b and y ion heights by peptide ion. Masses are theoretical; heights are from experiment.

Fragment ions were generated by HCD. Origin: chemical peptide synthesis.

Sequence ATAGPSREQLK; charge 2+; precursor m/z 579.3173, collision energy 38
- 985.543 (100) y9
- 914.505 (99) y8
- 857.484 (80) y7
- 147.113 (52) y1
- 457.756 (34) y8 2+
- 173.092 (29) b2
- 543.799 (26) y10 2+
- 429.246 (25) y7 2+
- 898.438 (25) b9
- 493.275 (23) y9 2+
- 260.197 (17) y2
- 1086.590 (16) y10

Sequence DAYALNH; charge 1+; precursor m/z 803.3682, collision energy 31
- 421.172 (100) b4
- 270.120 (99) y2
- 350.135 (98) b3
- 156.077 (77) y1
- 383.204 (30) y3
- 454.241 (28) y4
- 534.256 (16) b5
- 617.304 (10) y5
- 187.071 (4) b2
- 688.341 (4) y6

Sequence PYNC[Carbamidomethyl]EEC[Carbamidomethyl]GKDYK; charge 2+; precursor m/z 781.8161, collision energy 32
- 310.176 (100) y2
- 1302.509 (80) y10
- 261.123 (62) b2
- 375.166 (45) b3
- 1188.466 (40) y9
- 1253.456 (40) b10
- 770.350 (36) y6
- 1028.435 (35) y8
- 651.758 (32) y10 2+
- 899.393 (32) y7
- 733.290 (30) y11 2+
- 147.113 (27) y1
- 425.203 (26) y3
- 627.232 (25) b10 2+
- 1465.572 (24) y11
- 610.320 (19) y5
- 793.282 (11) b6
- 664.240 (10) b5
- 1138.429 (10) b9
- 535.197 (9) b4
- 553.298 (8) y4
- 594.737 (6) y9 2+
- 708.763 (6) b11 2+
- 1416.520 (4) b11

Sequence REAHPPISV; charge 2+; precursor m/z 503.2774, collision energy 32
- 494.247 (100) b4
- 512.308 (44) y5
- 296.154 (21) b5 2+
- 401.222 (19) b7 2+
- 415.255 (7) y4
- 344.680 (6) b6 2+
- 247.627 (5) b4 2+
- 591.300 (5) b5
- 444.738 (4) b8 2+
- 205.118 (3) y2
- 357.188 (3) b3
- 801.437 (1) b7

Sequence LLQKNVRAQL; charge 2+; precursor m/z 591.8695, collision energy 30
- 535.327 (100) y9 2+
- 700.410 (86) y6
- 828.505 (82) y7
- 478.785 (68) y8 2+
- 956.564 (61) y8
- 227.175 (39) b2
- 526.322 (29) b9 2+
- 355.234 (25) b3
- 487.299 (21) y4
- 586.367 (21) y5
- 414.756 (14) y7 2+
- 597.372 (7) b5
- 483.329 (4) b4
- 696.440 (4) b6
- 1069.648 (4) y9

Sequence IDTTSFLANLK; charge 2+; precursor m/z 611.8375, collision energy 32
- 792.461 (100) y7
- 229.118 (97) b2
- 994.557 (84) y9
- 1109.584 (72) y10
- 893.509 (55) y8
- 705.429 (51) y6
- 445.277 (45) y4
- 558.361 (39) y5
- 374.240 (31) y3
- 147.113 (16) y1
- 330.166 (16) b3
- 260.197 (13) y2
- 665.314 (5) b6
- 963.478 (3) b9

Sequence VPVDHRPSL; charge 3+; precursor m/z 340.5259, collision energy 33
- 609.347 (100) y5
- 724.374 (38) y6
- 823.442 (20) y7
- 472.288 (12) y4
- 197.128 (10) b2
- 305.177 (10) y5 2+
- 362.690 (10) y6 2+
- 460.751 (10) y8 2+
- 412.225 (8) y7 2+
- 316.187 (7) y3
- 110.071 (4) H immonium
- 219.134 (3) y2
- 132.102 (2) y1

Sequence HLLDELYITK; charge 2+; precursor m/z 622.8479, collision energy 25
- 251.150 (100) b2
- 994.546 (95) y8
- 248.160 (34) y2
- 1107.630 (28) y9
- 884.451 (26) b7
- 881.461 (19) y7
- 997.535 (19) b8
- 721.388 (13) b6
- 147.113 (10) y1
- 361.245 (9) y3
- 766.435 (9) y6
- 364.234 (8) b3
- 479.261 (7) b4
- 524.308 (7) y4
- 549.795 (6) b9 2+
- 608.304 (6) b5
- 637.392 (6) y5
- 1098.583 (6) b9
- 442.729 (3) b7 2+
- 499.271 (2) b8 2+

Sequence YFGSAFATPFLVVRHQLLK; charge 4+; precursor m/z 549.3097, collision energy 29
- 675.424 (100) y11 2+
- 450.619 (36) y11 3+
- 725.948 (18) y12 2+
- 761.467 (14) y13 2+
- 626.898 (13) y10 2+
- 553.364 (10) y9 2+
- 673.298 (8) b6
- 311.139 (7) b2
- 484.301 (6) y12 3+
- 744.335 (6) b7
- 835.001 (6) y14 2+
- 496.822 (4) y8 2+
- 526.230 (4) b5
- 260.197 (3) y2
- 147.113 (2) y1
- 368.160 (2) b3
- 373.281 (2) y3
- 870.520 (2) y15 2+
- 893.568 (2) y7
- 1105.720 (2) y9
- 638.398 (1) y5
- 992.636 (1) y8

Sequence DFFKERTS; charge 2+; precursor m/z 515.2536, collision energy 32
- 620.336 (100) y5
- 767.405 (99) y6
- 492.241 (64) y4
- 384.206 (48) y6 2+
- 457.740 (40) y7 2+
- 263.103 (36) b2
- 363.199 (15) y3
- 462.732 (12) b7 2+
- 310.672 (9) y5 2+
- 412.208 (3) b6 2+
- 823.410 (3) b6

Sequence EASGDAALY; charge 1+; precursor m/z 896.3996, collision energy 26
- 602.242 (100) b7
- 715.326 (66) b8
- 531.205 (35) b6
- 460.167 (15) b5
- 295.165 (5) y2
- 696.320 (5) y7
- 201.087 (3) b2
- 366.202 (2) y3
- 437.239 (2) y4
- 609.288 (2) y6
- 288.119 (1) b3

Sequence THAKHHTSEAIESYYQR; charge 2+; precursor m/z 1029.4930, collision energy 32
- 1029.486 (100) b9
- 1483.681 (21) y12
- 239.114 (19) b2
- 310.151 (15) b3
- 1346.622 (14) y11
- 1620.740 (14) y13
- 438.246 (9) b4
- 910.440 (8) y15 2+
- 1245.575 (8) y10
- 712.364 (7) b6
- 716.336 (7) y5
- 810.874 (6) y13 2+
- 175.119 (5) y1
- 874.921 (5) y14 2+
- 845.379 (4) y6
- 575.305 (3) b5
- 978.969 (3) y16 2+
- 466.241 (2) y3
- 629.304 (2) y4
- 742.344 (2) y12 2+
- 813.411 (2) b7
- 958.463 (2) y7
- 1158.543 (2) y9
- 1342.650 (2) b12
- 303.178 (1) y2
- 1100.523 (1) b10

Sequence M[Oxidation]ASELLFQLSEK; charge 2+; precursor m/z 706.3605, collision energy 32
- 219.080 (100) b2
- 751.398 (81) y6
- 864.483 (64) y7
- 1193.641 (53) y10
- 363.187 (47) y3
- 977.567 (43) y8
- 476.271 (42) y4
- 604.330 (29) y5
- 1106.609 (29) y9
- 306.112 (19) b3
- 435.154 (17) b4
- 147.113 (13) y1
- 1264.678 (12) y11
- 548.238 (11) b5
- 597.324 (7) y10 2+
- 276.155 (5) y2
- 661.323 (4) b6
- 808.391 (1) b7

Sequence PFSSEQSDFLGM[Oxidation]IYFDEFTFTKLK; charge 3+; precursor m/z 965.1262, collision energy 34
- 1275.662 (100) y10
- 878.353 (86) b8
- 1438.725 (79) y11
- 1025.421 (74) b9
- 1128.594 (65) y9
- 245.128 (62) b2
- 489.340 (53) y4
- 1013.567 (45) y8
- 1195.527 (44) b11
- 737.456 (41) y6
- 676.294 (39) b6
- 884.524 (37) y7
- 636.408 (36) y5
- 332.160 (34) b3
- 388.292 (34) y3
- 260.197 (30) y2
- 548.235 (29) b5
- 1342.562 (25) b12
- 147.113 (20) y1
- 763.326 (19) b7
- 1551.809 (17) y12
- 1138.505 (16) b10
- 419.193 (11) b4
- 719.866 (7) y11 2+